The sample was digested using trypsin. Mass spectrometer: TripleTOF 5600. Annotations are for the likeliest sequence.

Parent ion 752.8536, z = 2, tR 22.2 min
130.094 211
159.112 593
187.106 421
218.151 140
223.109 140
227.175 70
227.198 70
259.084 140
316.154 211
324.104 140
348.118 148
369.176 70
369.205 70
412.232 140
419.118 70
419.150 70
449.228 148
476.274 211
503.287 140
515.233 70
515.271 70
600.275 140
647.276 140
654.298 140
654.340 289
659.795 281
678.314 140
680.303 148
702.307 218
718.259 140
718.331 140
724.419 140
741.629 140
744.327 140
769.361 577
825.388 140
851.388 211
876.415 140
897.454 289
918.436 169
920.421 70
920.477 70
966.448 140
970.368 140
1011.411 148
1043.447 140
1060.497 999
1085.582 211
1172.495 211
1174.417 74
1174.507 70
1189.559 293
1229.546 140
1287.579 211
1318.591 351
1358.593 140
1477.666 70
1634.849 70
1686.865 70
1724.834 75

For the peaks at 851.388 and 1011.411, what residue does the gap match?
For a gap of 160.023, the match is cysteine (C) with carbamidomethylation, with residue mass 160.031.

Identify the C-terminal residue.
It is lysine (K).

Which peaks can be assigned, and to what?
y(2) +AK = 218.151, y(5) +C(+57.02)YL = 654.340, y(6) +D = 769.361, y(7) +K = 897.454, y(7)²⁺ = 449.228, y(8) +Y = 1060.497, y(9) +E = 1189.559, y(10) +E = 1318.591, y(10)²⁺ = 659.795, b(2) +SV = 187.106, b(3) +E = 316.154, b(7) = 851.388, b(8) +C(+57.02) = 1011.411, b(10) +YL = 1287.579, b(11) +A = 1358.593, b(6)-H2O = 718.331, a(2) = 159.112, prec-NH3²⁺ = 744.327, int. C(+57.02)Y = 324.104

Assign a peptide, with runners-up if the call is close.
SVEEYKDC(+57.02)YLAK (high, 99%)

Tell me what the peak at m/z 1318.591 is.
At m/z 1318.591 the ion is y(10), which denotes the last 10 residues (EEYKDCYLAK), charge 1+.